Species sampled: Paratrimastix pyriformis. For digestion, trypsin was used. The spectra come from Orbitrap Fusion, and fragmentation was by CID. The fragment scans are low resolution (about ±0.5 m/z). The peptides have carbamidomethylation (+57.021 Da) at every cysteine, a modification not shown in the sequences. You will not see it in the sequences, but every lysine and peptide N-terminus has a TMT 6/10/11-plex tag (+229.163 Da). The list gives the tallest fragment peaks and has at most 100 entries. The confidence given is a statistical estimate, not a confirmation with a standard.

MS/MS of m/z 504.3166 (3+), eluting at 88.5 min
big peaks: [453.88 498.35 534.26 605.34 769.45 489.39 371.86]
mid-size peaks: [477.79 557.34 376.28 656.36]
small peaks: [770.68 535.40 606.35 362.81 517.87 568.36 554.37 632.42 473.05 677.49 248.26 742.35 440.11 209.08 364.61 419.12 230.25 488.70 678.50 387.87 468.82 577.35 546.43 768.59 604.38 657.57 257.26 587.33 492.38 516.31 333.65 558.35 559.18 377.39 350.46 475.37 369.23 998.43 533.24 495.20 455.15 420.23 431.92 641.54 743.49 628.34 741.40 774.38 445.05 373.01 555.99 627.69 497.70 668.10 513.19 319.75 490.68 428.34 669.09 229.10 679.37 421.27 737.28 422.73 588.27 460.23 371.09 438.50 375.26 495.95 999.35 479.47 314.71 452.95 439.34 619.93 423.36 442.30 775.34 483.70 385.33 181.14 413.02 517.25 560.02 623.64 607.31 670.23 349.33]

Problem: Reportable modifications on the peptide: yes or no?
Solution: None to report.

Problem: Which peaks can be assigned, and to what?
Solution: y1 +K = 376.28; y3 +GT = 534.26; y4 +A = 605.34; y5 +H = 742.35; y5 2+ = 371.86; y6 2+ +I = 428.34; y7 2+ +V = 477.79; b3 +LVD = 557.34; b4 +V = 656.36; b5 +I = 769.45; b6 2+ +H = 453.88; b7 2+ +A = 489.39; b8 2+ +G = 517.87; b9 2+ +T = 568.36; y3-H2O = 516.31; y4-H2O = 587.33; y5-H2O 2+ = 362.81; precursor-H2O 3+ = 498.35; y1 iso1 = 377.39; y3-H2O iso1 = 517.25; b3 iso1 = 558.35; y4-H2O iso1 = 588.27; y4 iso1 = 606.35; y5 iso1 = 743.49

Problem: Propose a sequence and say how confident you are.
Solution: LVDVIHAGTK (confidence 99%)

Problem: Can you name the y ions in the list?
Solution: y1, y3, y4, y5, y6 and y7.

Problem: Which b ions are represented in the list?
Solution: b3, b4, b5, b6, b7, b8 and b9.

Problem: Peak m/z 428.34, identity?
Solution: m/z 428.34 is assigned as y6 2+, that is, the last 6 residues (IHAGTK), charge 2+.

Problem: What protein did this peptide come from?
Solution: cyclin-dependent kinase (PAPYR_4366, A0ABQ8UK80), residues 77 to 86.